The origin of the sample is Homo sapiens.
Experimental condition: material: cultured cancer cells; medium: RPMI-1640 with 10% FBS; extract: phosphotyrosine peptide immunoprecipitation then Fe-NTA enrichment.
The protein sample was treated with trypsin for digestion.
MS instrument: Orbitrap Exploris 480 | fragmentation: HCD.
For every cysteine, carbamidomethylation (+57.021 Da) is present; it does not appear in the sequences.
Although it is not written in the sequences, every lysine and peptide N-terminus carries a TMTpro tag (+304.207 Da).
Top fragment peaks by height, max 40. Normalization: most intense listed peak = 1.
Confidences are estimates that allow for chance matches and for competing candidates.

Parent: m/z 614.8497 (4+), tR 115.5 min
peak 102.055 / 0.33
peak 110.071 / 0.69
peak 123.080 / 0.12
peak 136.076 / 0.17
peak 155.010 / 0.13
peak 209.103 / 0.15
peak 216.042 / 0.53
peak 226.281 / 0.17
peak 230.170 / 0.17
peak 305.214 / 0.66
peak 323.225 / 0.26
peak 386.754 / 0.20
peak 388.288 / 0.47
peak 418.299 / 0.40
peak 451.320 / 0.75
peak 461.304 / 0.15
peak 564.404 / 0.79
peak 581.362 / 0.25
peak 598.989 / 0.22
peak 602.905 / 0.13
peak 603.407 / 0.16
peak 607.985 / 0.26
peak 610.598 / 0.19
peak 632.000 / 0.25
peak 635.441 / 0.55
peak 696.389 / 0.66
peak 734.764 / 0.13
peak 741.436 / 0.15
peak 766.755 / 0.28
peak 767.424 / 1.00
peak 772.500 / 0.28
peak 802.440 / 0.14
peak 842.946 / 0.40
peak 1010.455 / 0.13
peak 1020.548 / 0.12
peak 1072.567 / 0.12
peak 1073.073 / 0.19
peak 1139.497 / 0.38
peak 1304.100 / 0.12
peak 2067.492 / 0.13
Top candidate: LYDAY(+79.97)ELKHALK [0.99]
Monoisotopic mass: 2455.3698 Da | Precursor mass error: -0.0 ppm | Share of listed intensity explained: 73% | Residues whose order the peaks leave open: none
Fragment matches:
767.424: b4
564.404: y2
451.320: y1
110.071: Imm-H
305.214: whole tag
696.389: b3
635.441: y3
216.042: Imm-Y(ph)
842.946: b8 2+
418.299: b1
1139.497: b6
102.055: Imm-E
772.500: y4
607.985: b9 3+
581.362: b2
386.754: y4 2+
610.598: precursor-NH3 4+
136.076: Imm-Y
603.407: y5 2+ 13C
209.103: HA internal
602.905: y5 2+
1010.455: b5